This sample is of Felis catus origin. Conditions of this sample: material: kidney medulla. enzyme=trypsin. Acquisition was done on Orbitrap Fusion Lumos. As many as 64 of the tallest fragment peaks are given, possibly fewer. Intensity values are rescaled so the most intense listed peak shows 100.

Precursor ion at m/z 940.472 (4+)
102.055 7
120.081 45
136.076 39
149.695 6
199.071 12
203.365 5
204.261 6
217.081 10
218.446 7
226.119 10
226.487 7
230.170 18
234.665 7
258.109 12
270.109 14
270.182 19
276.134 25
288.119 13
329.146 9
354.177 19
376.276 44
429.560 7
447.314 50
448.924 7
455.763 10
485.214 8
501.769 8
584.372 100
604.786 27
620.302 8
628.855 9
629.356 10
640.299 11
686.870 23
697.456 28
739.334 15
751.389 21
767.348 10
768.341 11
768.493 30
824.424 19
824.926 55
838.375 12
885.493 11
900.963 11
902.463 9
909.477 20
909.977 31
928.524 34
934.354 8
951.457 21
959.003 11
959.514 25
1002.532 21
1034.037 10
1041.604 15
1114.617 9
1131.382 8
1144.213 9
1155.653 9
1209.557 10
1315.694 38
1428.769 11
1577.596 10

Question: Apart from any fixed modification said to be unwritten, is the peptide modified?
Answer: Yes. What should be reported: oxidation on M7, carbamidomethylation on C27 and a TMT 6/10/11-plex tag on K32.

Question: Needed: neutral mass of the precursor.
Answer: The expression (m/z − 1.00728) × 4 evaluates to 3757.859 Da.

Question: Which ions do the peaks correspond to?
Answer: imm. E at 102.055 | imm. F at 120.081 | imm. Y at 136.076 | internal SE-H2O at 199.071 | internal SE at 217.081 | cleaved tag at 230.170 | internal QE at 258.109 | internal EAS-H2O at 270.109 | internal LVG at 270.182 | b2 at 276.134 | internal EAS at 288.119 | internal QEA at 329.146 | y1 at 376.276 | y2 at 447.314 | y3 at 584.372 | b6 at 620.302 | y9^2 at 628.855 | y9^2+i at 629.356 | y4 at 697.456 | y5 at 768.493 | y12^2 at 824.424 | b8 at 838.375 | y14-NH3^2 at 900.963 | y14^2 at 909.477 | y14^2+i at 909.977 | y6 at 928.524 | b9 at 951.457 | y15^2 at 959.003 | y15^2+i at 959.514 | y7 at 1041.604 | y8 at 1155.653

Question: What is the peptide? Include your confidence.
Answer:
- FQSSAVM(+15.99)ALQEASEAYLVGLFEDTNLC(+57.02)AIHAK(+229.16) (99%)